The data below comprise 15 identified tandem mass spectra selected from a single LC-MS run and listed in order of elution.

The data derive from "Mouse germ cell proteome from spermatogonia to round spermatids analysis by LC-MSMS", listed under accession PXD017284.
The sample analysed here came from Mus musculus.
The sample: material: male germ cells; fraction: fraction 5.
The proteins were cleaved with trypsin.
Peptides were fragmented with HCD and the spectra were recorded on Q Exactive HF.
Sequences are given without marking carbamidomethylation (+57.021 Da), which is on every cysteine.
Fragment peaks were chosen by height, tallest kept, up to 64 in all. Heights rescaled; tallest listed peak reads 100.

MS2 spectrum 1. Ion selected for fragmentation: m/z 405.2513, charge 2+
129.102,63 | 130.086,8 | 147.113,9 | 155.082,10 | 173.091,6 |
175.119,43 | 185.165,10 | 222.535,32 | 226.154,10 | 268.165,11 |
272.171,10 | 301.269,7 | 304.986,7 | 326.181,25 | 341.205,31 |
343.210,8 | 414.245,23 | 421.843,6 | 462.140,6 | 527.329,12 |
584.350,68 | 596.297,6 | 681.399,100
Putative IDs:
1) KPGLAPAR (confident)
Backbone bonds with an ion: 6 of 7
Annotated peaks: 155.082 -> internal PG, 175.119 -> y1, 226.154 -> b2, 268.165 -> internal PGL, 326.181 -> y3-NH3, 341.205 -> y7++, 343.210 -> y3, 414.245 -> y4, 527.329 -> y5, 584.350 -> y6, 681.399 -> y7

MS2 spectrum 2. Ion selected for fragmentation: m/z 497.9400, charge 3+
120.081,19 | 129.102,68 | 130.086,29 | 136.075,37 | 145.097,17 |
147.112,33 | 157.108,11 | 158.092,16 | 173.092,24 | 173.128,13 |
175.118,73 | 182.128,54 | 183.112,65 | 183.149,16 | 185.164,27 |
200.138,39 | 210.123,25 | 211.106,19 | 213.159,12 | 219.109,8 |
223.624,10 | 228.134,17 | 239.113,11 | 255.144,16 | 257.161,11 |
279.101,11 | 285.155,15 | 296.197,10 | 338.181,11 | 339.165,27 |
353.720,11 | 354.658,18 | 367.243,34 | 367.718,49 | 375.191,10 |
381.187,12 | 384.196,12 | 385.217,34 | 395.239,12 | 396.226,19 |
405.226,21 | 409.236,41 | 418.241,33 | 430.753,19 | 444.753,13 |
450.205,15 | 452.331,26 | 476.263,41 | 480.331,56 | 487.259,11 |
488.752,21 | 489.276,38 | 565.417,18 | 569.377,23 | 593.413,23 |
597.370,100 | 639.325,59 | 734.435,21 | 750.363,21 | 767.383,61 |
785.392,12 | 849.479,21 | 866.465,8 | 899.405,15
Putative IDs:
1) RPILLPENHMGSK (fairly confident)
Backbone bonds with an ion: 4 of 12; Protein: Kinesin-like protein KIF24 (Kif24, Q6NWW5); Location: 1148-1160
Annotated peaks: 129.102 -> y1-H2O, 130.086 -> y1-NH3, 147.112 -> y1, 175.118 -> b3-H2O++, 367.243 -> b3, 450.205 -> y8++, 452.331 -> a4, 480.331 -> b4, 565.417 -> a5, 593.413 -> b5, 899.405 -> y8

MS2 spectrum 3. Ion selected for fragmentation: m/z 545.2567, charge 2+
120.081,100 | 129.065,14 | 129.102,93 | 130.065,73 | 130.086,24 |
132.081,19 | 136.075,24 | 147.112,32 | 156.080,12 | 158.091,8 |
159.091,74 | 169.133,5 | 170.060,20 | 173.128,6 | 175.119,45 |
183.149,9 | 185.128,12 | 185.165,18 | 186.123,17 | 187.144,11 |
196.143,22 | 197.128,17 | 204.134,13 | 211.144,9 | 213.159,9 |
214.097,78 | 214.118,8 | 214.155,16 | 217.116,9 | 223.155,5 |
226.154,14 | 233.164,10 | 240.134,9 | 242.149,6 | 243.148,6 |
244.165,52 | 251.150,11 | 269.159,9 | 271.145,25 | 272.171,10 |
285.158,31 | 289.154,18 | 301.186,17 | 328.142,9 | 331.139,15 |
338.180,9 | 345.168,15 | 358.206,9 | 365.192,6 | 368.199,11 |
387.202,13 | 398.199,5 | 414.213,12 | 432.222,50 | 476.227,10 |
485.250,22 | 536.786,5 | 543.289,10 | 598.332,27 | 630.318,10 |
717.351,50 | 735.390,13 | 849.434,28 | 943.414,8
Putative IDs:
1) WWSSGAGNPK (confident)
Backbone bonds with an ion: 6 of 9; Protein: Acyl-CoA dehydrogenase family member 11 (Acad11, Q80XL6); Location: 536-545
Annotated peaks: 129.102 -> y1-H2O, 130.086 -> y1-NH3, 147.112 -> y1, 159.091 -> imm(W), 226.154 -> y2-H2O, 244.165 -> y2, 345.168 -> a2, 358.206 -> y3, 398.199 -> y4-NH3, 543.289 -> y6, 630.318 -> y7, 717.351 -> y8
Probably co-isolated: QINHIFYR [z=2] - 175.119 -> y1, 242.149 -> b2, 338.180 -> y2, 485.250 -> y3, 598.332 -> y4, 735.390 -> y5, 849.434 -> y6

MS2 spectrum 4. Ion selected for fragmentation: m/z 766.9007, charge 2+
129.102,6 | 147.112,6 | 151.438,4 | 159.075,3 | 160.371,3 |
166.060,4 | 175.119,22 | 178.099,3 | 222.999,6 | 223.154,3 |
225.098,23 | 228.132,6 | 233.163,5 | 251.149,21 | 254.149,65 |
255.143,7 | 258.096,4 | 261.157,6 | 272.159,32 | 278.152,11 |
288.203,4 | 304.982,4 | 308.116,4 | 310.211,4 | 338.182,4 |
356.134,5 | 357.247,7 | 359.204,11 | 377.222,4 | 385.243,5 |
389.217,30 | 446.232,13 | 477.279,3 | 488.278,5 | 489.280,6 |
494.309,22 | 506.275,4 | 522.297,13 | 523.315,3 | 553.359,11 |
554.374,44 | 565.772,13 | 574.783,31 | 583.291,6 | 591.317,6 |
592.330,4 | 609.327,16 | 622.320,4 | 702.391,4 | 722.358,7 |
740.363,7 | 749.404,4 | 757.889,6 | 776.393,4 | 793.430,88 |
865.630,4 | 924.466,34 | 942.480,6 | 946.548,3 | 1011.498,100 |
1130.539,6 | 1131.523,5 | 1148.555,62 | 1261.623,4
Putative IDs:
1) ASLLHSMPLHSSPR (confident)
Backbone bonds with an ion: 11 of 13; Protein: CLIP-associating protein 2 (Clasp2, Q8BRT1); Location: 994-1007
Annotated peaks: 159.075 -> b2, 175.119 -> y1, 223.154 -> internal LH-CO, 225.098 -> internal HS, 251.149 -> internal LH, 254.149 -> b3-H2O, 255.143 -> y2-NH3, 272.159 -> b3, 338.182 -> internal LHS, 356.134 -> internal HSM, 357.247 -> a4, 359.204 -> y3, 385.243 -> b4, 446.232 -> y4, 494.309 -> a5, 522.297 -> b5, 565.772 -> y10-H2O++, 574.783 -> y10++, 583.291 -> y5, 591.317 -> b6-H2O, 609.327 -> b6, 622.320 -> b12-H2O++, 722.358 -> b7-H2O, 740.363 -> b7, 757.889 -> precursor-H2O++, 776.393 -> y7-NH3, 793.430 -> y7, 924.466 -> y8, 1011.498 -> y9, 1130.539 -> y10-H2O, 1131.523 -> y10-NH3, 1148.555 -> y10, 1261.623 -> b12

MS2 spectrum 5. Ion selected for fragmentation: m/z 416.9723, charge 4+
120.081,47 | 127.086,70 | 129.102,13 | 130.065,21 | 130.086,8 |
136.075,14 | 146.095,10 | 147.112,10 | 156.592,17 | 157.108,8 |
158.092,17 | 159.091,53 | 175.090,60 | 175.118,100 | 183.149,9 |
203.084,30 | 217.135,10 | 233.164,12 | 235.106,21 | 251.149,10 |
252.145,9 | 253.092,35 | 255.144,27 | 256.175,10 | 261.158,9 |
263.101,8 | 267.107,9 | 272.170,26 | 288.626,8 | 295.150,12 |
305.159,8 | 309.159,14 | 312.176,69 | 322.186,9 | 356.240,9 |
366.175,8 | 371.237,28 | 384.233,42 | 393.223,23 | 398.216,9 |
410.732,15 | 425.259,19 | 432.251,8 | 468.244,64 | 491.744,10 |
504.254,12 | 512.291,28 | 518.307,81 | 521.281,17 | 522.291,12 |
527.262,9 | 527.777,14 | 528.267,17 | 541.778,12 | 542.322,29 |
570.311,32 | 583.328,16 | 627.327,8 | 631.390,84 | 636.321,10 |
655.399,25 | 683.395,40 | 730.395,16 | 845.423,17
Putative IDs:
1) RVQWLHDFASLHR (confident)
Backbone bonds with an ion: 11 of 12; Protein: Testis expressed 13B (Tex13b, Q99MW5); Location: 87-99
Annotated peaks: 120.081 -> b2-NH3++, 156.592 -> y2++, 157.108 -> y1-H2O, 158.092 -> y1-NH3, 159.091 -> imm(W), 175.118 -> y1, 235.106 -> internal DF-CO, 251.149 -> internal LH, 253.092 -> internal HD, 256.175 -> b2, 263.101 -> internal DF, 295.150 -> y2-NH3, 312.176 -> y2, 356.240 -> a3, 366.175 -> internal LHD, 384.233 -> b3, 410.732 -> b6++, 425.259 -> y3, 468.244 -> b7++, 491.744 -> y8++, 512.291 -> y4, 541.778 -> b8++, 570.311 -> b4, 583.328 -> y5, 655.399 -> a5, 683.395 -> b5, 730.395 -> y6, 845.423 -> y7

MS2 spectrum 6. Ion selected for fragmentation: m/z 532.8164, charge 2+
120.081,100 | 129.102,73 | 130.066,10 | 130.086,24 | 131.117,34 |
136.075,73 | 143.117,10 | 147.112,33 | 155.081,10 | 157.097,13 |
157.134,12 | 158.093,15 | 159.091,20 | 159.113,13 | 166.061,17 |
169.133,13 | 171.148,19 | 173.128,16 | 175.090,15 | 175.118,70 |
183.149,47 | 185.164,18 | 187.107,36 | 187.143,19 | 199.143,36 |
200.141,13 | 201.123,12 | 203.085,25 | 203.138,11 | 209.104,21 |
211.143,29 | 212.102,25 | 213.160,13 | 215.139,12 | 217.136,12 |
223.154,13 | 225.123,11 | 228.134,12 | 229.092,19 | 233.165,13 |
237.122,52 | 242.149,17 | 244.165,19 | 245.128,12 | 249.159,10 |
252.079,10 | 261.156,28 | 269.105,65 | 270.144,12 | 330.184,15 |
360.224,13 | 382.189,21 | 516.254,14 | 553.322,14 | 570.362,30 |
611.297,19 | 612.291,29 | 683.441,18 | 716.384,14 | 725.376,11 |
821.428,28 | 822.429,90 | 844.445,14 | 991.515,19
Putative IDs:
1) MHILPLVGGK (confident)
Backbone bonds with an ion: 6 of 9; Protein: PH domain leucine-rich repeat-containing protein phosphatase 2 (Phlpp2, Q8BXA7); Location: 191-200
Annotated peaks: 129.102 -> y1-H2O, 130.086 -> y1-NH3, 147.112 -> y1, 187.107 -> y2-NH3, 261.156 -> y3, 269.105 -> b2, 360.224 -> y4, 382.189 -> b3, 570.362 -> y6, 683.441 -> y7

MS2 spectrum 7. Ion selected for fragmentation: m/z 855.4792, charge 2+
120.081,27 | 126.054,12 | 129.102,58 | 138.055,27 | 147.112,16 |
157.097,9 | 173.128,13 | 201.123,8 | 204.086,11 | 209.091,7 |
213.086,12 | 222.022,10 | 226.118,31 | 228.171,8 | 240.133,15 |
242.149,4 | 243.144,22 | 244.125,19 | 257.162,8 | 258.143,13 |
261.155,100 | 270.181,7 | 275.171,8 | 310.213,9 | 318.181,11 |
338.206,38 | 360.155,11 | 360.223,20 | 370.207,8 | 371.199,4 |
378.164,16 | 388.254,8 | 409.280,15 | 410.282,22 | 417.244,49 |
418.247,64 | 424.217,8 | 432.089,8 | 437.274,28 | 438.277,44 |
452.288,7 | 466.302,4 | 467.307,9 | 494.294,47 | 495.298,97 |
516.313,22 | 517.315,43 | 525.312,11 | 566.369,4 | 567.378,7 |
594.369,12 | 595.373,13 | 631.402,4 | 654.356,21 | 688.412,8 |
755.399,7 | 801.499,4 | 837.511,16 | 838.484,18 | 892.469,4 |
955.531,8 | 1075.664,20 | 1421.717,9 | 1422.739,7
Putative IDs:
1) (+42.01)-STFEKPQIIVHIQK (fairly confident)
Backbone bonds with an ion: 6 of 13
Annotated peaks: 120.081 -> imm(F), 129.102 -> y1-H2O, 147.112 -> y1, 213.086 -> b2-H2O, 257.162 -> y2-H2O, 258.143 -> y2-NH3, 275.171 -> y2, 360.155 -> b3-H2O, 378.164 -> b3, 388.254 -> y3, 525.312 -> y4, 1075.664 -> y9

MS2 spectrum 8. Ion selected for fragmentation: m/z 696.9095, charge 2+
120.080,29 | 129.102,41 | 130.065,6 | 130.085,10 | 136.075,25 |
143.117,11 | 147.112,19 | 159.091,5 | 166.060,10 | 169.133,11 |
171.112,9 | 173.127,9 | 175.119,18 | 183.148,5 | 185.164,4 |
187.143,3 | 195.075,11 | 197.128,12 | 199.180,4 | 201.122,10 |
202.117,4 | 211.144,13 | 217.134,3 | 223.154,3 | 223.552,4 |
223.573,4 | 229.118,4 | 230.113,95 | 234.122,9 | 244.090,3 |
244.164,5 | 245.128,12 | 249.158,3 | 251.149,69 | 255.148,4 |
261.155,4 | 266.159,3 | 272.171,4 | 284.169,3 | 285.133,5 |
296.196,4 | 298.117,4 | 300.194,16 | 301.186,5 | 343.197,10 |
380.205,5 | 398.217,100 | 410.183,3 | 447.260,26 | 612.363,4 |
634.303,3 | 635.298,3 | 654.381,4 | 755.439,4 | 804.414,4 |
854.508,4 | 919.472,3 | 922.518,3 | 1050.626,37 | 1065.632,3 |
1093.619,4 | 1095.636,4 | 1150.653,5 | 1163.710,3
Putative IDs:
1) TQIPVVSSALLHK (confident)
Backbone bonds with an ion: 6 of 12; Protein: Centrosome-associated protein ALMS1 (Alms1, Q8K4E0); Location: 1030-1042
Annotated peaks: 129.102 -> y1-H2O, 130.085 -> y1-NH3, 147.112 -> y1, 202.117 -> a2, 230.113 -> b2, 266.159 -> y2-H2O, 284.169 -> y2, 296.196 -> internal PVV, 343.197 -> b3, 755.439 -> y7, 854.508 -> y8, 1050.626 -> y10, 1163.710 -> y11

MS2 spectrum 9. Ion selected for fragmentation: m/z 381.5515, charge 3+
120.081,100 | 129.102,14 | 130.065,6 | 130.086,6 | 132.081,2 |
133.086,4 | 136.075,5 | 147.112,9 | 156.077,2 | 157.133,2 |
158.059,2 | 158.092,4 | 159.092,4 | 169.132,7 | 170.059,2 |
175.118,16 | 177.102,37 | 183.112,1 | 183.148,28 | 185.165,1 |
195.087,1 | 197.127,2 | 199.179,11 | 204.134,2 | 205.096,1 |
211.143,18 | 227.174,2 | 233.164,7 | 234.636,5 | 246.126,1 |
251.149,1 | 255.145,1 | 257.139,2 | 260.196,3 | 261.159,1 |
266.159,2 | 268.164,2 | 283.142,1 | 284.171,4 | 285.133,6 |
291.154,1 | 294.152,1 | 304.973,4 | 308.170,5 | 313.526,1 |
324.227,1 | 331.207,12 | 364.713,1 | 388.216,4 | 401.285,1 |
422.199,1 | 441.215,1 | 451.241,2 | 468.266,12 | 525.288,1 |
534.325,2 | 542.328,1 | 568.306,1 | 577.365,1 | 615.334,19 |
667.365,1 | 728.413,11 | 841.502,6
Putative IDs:
1) GFPLIFHGVR (confident)
Backbone bonds with an ion: 7 of 9
Annotated peaks: 120.081 -> imm(F), 158.092 -> y1-NH3, 175.118 -> y1, 177.102 -> a2, 183.148 -> internal PL-CO, 195.087 -> internal HG, 199.179 -> internal LI-CO, 205.096 -> b2, 211.143 -> internal PL, 227.174 -> internal LI, 233.164 -> internal IF-CO, 234.636 -> y4++, 257.139 -> internal FH-CO, 261.159 -> internal IF, 285.133 -> internal FH, 308.170 -> y5++, 324.227 -> internal PLI, 331.207 -> y3, 364.713 -> y6++, 451.241 -> y4-NH3, 468.266 -> y4, 615.334 -> y5, 728.413 -> y6, 841.502 -> y7

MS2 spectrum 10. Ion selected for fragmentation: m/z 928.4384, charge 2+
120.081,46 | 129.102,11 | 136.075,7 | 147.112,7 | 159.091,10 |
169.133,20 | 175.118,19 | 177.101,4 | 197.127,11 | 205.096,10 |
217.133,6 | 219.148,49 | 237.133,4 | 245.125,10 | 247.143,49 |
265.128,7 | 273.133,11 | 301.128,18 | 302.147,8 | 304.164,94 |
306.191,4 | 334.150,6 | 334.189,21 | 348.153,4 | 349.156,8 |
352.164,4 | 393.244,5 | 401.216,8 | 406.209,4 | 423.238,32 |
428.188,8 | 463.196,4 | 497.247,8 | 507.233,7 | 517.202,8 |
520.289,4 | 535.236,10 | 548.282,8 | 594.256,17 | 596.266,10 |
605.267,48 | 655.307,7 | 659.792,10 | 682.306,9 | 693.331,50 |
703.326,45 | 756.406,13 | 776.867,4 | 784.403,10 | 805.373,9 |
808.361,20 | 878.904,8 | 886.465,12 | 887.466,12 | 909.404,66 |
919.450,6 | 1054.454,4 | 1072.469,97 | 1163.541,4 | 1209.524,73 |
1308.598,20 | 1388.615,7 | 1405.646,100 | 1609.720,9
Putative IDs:
1) VFGFPVHYTDVSNMSR (confident)
Backbone bonds with an ion: 13 of 15; Protein: DNA (cytosine-5)-methyltransferase 3A (Dnmt3a, O88508); Location: 863-878
Annotated peaks: 120.081 -> imm(F), 136.075 -> imm(Y), 169.133 -> internal PV-CO, 175.118 -> y1, 177.101 -> internal FG-CO, 197.127 -> internal PV, 205.096 -> internal FG, 219.148 -> a2, 237.133 -> internal VH, 245.125 -> y2-NH3, 247.143 -> b2, 273.133 -> internal HY-CO, 301.128 -> internal HY, 302.147 -> internal GFP, 304.164 -> b3, 352.164 -> internal FGF, 401.216 -> internal GFPV, 497.247 -> internal PVHY, 507.233 -> y4, 517.202 -> internal HYTD, 520.289 -> a5, 548.282 -> b5, 594.256 -> y5, 596.266 -> y10-H2O++, 605.267 -> y10++, 693.331 -> y6, 703.326 -> y12++, 776.867 -> y13++, 784.403 -> b7, 805.373 -> y14++, 808.361 -> y7, 878.904 -> y15++, 909.404 -> y8, 1054.454 -> y9-H2O, 1072.469 -> y9, 1163.541 -> b10, 1209.524 -> y10, 1308.598 -> y11, 1388.615 -> y12-NH3, 1405.646 -> y12, 1609.720 -> y14

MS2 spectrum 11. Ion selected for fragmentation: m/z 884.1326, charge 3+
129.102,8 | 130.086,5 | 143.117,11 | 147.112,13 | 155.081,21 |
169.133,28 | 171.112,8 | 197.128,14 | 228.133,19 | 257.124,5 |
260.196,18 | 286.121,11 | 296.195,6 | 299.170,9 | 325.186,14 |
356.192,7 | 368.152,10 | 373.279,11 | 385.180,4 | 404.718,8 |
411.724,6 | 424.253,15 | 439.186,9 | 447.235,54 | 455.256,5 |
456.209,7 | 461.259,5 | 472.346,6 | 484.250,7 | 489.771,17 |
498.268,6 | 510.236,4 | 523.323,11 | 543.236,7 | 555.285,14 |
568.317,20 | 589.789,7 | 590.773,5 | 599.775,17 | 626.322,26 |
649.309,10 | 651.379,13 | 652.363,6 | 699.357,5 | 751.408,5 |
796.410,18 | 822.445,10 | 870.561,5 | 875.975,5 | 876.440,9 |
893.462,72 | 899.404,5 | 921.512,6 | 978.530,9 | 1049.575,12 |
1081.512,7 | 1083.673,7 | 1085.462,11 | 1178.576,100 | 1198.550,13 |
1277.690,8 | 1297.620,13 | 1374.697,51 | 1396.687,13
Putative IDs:
1) AVQGGAAAPVVGAVQPVPGMPPMPQAPR (confident)
Backbone bonds with an ion: 16 of 27; Protein: U1 small nuclear ribonucleoprotein A (Snrpa, Q62189); Location: 130-157
Annotated peaks: 143.117 -> a2, 155.081 -> internal PG, 169.133 -> internal PV-CO, 171.112 -> b2, 197.128 -> internal PV, 228.133 -> internal VQ, 257.124 -> internal GGAA, 286.121 -> internal PGM, 296.195 -> internal PVV, 299.170 -> b3, 325.186 -> internal VQP, 356.192 -> b4, 424.253 -> internal VQPV, 447.235 -> y8++, 484.250 -> b6, 523.323 -> internal PVVGAV, 555.285 -> b7, 568.317 -> y5, 589.789 -> y11++, 626.322 -> b8, 699.357 -> y6, 796.410 -> y7, 822.445 -> b10, 876.440 -> y8-NH3, 893.462 -> y8, 921.512 -> b11, 978.530 -> b12, 1049.575 -> b13, 1178.576 -> y11, 1374.697 -> y13

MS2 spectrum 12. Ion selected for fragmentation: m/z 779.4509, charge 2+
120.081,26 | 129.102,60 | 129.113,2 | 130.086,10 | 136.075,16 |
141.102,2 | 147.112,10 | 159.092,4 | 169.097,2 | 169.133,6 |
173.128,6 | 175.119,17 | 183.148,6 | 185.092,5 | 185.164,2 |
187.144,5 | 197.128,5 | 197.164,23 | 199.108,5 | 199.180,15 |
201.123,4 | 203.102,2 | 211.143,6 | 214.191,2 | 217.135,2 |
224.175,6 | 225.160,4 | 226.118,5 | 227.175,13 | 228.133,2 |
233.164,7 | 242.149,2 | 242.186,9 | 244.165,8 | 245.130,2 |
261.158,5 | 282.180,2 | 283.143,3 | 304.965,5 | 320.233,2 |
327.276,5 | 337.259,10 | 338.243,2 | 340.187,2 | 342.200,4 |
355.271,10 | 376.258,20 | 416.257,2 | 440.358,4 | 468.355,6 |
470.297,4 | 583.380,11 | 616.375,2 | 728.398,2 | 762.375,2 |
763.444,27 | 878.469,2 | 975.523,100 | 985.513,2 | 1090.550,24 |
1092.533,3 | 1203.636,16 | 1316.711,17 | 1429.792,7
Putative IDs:
1) KLLLDPDFSLLQR (confident)
Backbone bonds with an ion: 10 of 12; Protein: WD repeat-containing protein 11 (Wdr11, Q8K1X1); Location: 899-911
Annotated peaks: 120.081 -> imm(F), 129.113 -> imm(R), 173.128 -> internal SL-CO, 175.119 -> y1, 199.180 -> internal LL-CO, 201.123 -> internal SL, 214.191 -> a2, 224.175 -> b2-H2O, 225.160 -> b2-NH3, 227.175 -> internal LL, 242.149 -> internal LQ, 242.186 -> b2, 327.276 -> a3, 337.259 -> b3-H2O, 338.243 -> b3-NH3, 342.200 -> internal LLD, 355.271 -> b3, 416.257 -> y3, 440.358 -> a4, 468.355 -> b4, 583.380 -> b5, 616.375 -> y5, 763.444 -> y6, 878.469 -> y7, 975.523 -> y8, 1090.550 -> y9, 1203.636 -> y10, 1316.711 -> y11, 1429.792 -> y12

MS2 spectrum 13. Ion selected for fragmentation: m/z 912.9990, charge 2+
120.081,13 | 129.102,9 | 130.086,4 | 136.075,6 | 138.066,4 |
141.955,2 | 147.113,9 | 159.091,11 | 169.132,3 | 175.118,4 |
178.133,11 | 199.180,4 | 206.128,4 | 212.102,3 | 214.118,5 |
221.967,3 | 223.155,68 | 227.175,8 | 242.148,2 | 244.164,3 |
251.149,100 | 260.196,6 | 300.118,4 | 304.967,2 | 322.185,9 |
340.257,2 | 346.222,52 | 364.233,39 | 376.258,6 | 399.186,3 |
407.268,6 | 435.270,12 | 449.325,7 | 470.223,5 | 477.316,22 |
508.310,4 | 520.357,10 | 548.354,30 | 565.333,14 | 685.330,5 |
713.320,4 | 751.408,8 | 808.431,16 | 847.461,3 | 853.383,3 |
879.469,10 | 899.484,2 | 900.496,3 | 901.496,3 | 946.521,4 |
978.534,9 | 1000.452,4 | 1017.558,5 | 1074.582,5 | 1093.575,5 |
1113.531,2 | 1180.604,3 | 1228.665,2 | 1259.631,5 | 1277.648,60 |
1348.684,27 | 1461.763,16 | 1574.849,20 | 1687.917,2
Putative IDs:
1) HLLLAPSDVAGWGTFIK (confident)
Backbone bonds with an ion: 16 of 16; Protein: Histone-lysine N-methyltransferase EZH1 (Ezh1, P70351); Location: 614-630
Annotated peaks: 120.081 -> imm(F), 129.102 -> y1-H2O, 130.086 -> y1-NH3, 147.113 -> y1, 159.091 -> imm(W), 199.180 -> internal LL-CO, 223.155 -> a2, 227.175 -> internal LL, 251.149 -> b2, 260.196 -> y2, 300.118 -> internal PSD, 340.257 -> internal LLL, 346.222 -> b3-H2O, 364.233 -> b3, 399.186 -> internal PSDV, 407.268 -> y3, 449.325 -> a4, 470.223 -> internal PSDVA, 477.316 -> b4, 508.310 -> y4, 520.357 -> a5, 548.354 -> b5, 565.333 -> y5, 751.408 -> y6, 808.431 -> y7, 847.461 -> b8, 879.469 -> y8, 946.521 -> b9, 978.534 -> y9, 1017.558 -> b10, 1074.582 -> b11, 1093.575 -> y10, 1180.604 -> y11, 1259.631 -> y12-H2O, 1277.648 -> y12, 1348.684 -> y13, 1461.763 -> y14, 1574.849 -> y15, 1687.917 -> y16

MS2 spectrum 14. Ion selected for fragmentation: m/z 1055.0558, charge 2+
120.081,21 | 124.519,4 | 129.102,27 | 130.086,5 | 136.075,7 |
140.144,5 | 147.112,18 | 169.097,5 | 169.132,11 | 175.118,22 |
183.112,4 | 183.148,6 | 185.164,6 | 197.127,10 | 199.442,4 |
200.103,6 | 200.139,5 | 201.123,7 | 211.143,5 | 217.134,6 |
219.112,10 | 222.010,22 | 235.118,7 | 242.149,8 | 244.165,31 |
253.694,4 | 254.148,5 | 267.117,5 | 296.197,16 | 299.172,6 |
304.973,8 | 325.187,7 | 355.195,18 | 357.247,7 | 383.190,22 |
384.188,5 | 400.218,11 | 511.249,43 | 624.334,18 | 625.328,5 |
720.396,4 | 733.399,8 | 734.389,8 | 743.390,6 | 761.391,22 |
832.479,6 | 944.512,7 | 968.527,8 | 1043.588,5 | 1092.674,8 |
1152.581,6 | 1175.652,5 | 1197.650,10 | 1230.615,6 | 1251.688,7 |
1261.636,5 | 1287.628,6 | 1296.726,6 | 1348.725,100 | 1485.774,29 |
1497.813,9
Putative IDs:
1) (-17.03)-QGTLQIHPVVVTSFEIAMR (fairly confident)
Backbone bonds with an ion: 5 of 18; Protein: Lymphocyte-specific helicase (Hells, Q60848); Location: 303-321
Annotated peaks: 120.081 -> imm(F), 169.132 -> internal PV-CO, 175.118 -> y1, 183.112 -> internal VT-H2O, 197.127 -> internal PV, 201.123 -> internal VT, 235.118 -> internal HP, 242.149 -> internal LQ, 296.197 -> internal PVV, 355.195 -> a4, 383.190 -> b4, 400.218 -> internal GTLQ, 511.249 -> b5, 624.334 -> b6, 733.399 -> a7, 734.389 -> y13-H2O++, 743.390 -> y13++, 761.391 -> b7, 1348.725 -> y12, 1485.774 -> y13

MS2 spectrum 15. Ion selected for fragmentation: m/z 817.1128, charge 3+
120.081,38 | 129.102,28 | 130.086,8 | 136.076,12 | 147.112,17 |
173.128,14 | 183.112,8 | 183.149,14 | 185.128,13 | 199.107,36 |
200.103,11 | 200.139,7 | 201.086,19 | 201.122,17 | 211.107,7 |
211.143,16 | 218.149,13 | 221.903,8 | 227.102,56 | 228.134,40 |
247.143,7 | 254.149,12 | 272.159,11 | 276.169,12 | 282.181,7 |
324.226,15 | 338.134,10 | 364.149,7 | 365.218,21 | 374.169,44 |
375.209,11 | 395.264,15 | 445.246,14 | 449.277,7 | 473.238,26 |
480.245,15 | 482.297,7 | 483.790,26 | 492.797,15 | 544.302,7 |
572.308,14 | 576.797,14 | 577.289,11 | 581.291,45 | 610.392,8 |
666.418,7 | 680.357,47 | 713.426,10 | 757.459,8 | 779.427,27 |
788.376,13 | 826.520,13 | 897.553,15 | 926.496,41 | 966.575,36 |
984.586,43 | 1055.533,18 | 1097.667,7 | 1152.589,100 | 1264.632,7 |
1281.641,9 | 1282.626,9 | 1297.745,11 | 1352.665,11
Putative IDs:
1) INFKPLLASLAEPEFVVTDFAK (confident)
Backbone bonds with an ion: 17 of 21; Protein: Ubiquitin-like modifier-activating enzyme 1 Y (Uba1y, P31254); Location: 300-321
Annotated peaks: 120.081 -> imm(F), 129.102 -> y1-H2O, 130.086 -> y1-NH3, 147.112 -> y1, 183.112 -> y3++, 183.149 -> internal PL-CO, 185.128 -> internal LA, 199.107 -> internal EP-CO, 200.139 -> a2, 201.086 -> internal AE, 201.122 -> y2-NH3, 211.107 -> b2-NH3, 211.143 -> internal PL, 218.149 -> y2, 227.102 -> internal EP, 228.134 -> b2, 247.143 -> internal FV, 254.149 -> internal LAS-H2O, 272.159 -> internal LAS, 276.169 -> internal FK, 324.226 -> internal PLL, 364.149 -> internal TDF, 365.218 -> y3, 374.169 -> internal PEF, 395.264 -> internal PLLA, 449.277 -> b8++, 473.238 -> internal PEFV, 480.245 -> y4, 482.297 -> internal PLLAS, 483.790 -> b9-H2O++, 492.797 -> b9++, 572.308 -> internal PEFVV, 576.797 -> y10++, 581.291 -> y5, 680.357 -> y6, 713.426 -> b6, 779.427 -> y7, 826.520 -> b7, 897.553 -> b8, 926.496 -> y8, 966.575 -> b9-H2O, 984.586 -> b9, 1055.533 -> y9, 1097.667 -> b10, 1152.589 -> y10, 1281.641 -> y11, 1297.745 -> b12, 1352.665 -> y12